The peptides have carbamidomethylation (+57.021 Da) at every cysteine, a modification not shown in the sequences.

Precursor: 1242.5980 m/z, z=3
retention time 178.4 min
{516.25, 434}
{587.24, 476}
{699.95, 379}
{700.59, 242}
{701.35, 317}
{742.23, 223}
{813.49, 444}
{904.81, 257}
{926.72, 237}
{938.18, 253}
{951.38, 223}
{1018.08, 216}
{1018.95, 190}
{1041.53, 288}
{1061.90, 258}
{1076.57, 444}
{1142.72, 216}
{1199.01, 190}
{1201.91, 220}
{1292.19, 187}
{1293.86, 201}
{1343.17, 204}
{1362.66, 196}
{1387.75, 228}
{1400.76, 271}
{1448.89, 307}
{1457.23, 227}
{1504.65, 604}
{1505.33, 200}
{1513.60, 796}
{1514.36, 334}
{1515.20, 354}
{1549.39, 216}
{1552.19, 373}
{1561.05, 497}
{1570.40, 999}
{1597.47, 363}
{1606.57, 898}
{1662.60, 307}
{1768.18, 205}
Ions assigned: y4 = 516.25; y5 +A = 587.24; y6 +I = 700.59; y7 +I = 813.49; y8 +I = 926.72; y9 +D = 1041.53; y10 +T = 1142.72; y17++ = 951.38; b12++ = 742.23; b13 +N = 1597.47; b18++ = 1076.57; b23++ = 1343.17; b24++ +D = 1400.76; b25++ +I = 1457.23; b26++ +I = 1513.60; b27++ +I = 1570.40; b29++ +AN = 1662.60; b17-H2O++ = 1018.08; b26-H2O++ = 1504.65
Likeliest peptide: EIYCHMTCATDTNN[+0.9840]IQVVFDAVTDIIIANNLR (speculative, 30%) / EIYCHMTCATDTN[+0.9840]NIQVVFDAVTDIIIANNLR (speculative, 25%) / EIYCHMTCATDTNNIQ[+0.9840]VVFDAVTDIIIANNLR (speculative, 25%)
The peaks do not settle the modification site.
Species: Bos taurus | Measured neutral mass: 3724.772 Da

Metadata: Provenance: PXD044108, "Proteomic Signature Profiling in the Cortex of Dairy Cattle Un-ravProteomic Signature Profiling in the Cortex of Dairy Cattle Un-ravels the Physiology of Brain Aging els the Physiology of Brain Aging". organism=Bos taurus. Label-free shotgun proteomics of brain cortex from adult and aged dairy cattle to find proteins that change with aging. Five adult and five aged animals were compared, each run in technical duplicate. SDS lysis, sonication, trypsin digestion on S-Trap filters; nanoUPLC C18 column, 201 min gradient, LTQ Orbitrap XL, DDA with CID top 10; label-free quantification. Protein digestion was performed with trypsin. Fragmentation: CID. Expect fragment mass errors of up to 0.5 m/z.